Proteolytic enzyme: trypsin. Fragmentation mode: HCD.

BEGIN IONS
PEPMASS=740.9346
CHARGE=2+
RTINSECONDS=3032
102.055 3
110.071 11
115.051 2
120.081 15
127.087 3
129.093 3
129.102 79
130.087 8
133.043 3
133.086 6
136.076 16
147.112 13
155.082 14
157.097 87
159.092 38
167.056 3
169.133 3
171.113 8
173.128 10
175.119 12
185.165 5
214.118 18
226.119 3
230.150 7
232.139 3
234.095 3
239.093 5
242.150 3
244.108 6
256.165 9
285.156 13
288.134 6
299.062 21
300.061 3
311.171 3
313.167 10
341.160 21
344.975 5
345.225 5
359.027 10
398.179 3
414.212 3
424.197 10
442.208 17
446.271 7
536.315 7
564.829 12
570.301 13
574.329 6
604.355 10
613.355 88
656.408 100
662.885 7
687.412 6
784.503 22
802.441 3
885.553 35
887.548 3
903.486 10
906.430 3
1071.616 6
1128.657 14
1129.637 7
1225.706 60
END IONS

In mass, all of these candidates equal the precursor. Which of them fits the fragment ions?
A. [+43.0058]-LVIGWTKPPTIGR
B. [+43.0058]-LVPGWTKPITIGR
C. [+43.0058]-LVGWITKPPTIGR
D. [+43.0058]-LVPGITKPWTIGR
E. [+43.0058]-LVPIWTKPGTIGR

B. The b and y ions that match come to 9 for A, 16 for B, 9 for C, 13 for D and 11 for E.

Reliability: confident, 99%
Peak annotations: [(127.087, "internal PG-CO"), (129.102, "a1"), (155.082, "internal PG"), (157.097, "b1"), (159.092, "Imm-W"), (171.113, "internal IG"), (175.119, "y1"), (230.150, "internal TK"), (232.139, "y2"), (244.108, "internal GW"), (256.165, "b2"), (288.134, "internal WT"), (341.160, "internal PGW"), (345.225, "y3"), (442.208, "internal PGWT"), (446.271, "y4"), (536.315, "y9++"), (564.829, "y10++"), (570.301, "internal PGWTK"), (604.355, "y11-H2O++"), (613.355, "y11++"), (656.408, "y6"), (662.885, "y12++"), (784.503, "y7"), (885.553, "y8"), (1071.616, "y9"), (1128.657, "y10"), (1225.706, "y11")]